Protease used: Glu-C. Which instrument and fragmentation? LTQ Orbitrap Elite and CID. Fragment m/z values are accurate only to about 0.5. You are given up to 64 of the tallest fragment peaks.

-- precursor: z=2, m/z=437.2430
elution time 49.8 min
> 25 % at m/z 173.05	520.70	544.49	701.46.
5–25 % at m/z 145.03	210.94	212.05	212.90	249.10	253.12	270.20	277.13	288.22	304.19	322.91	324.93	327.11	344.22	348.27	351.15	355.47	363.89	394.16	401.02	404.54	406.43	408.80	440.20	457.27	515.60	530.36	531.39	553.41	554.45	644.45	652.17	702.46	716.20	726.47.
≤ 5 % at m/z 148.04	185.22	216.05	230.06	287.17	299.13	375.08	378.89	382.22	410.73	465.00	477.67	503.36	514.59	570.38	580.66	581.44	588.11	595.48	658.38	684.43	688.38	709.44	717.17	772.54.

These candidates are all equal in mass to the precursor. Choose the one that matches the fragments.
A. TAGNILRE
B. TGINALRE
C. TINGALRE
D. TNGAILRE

A, sequence TAGNILRE. Matching the b and y ions to the spectrum gives 15 for A, 7 for B, 7 for C and 11 for D.

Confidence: 99%
Peak annotations: 148.04 y1, 304.19 y2, 530.36 y4, 644.45 y5, 322.91 y5(2+), 701.46 y6, 772.54 y7, 173.05 b2, 230.06 b3, 344.22 b4, 457.27 b5, 570.38 b6, 726.47 b7, 363.89 b7(2+), 287.17 y2-17, 684.43 y6-17, 327.11 b4-17, 440.20 b5-17, 553.41 b6-17, 709.44 b7-17, 145.03 a2, 531.39 y4 iso1, 702.46 y6 iso1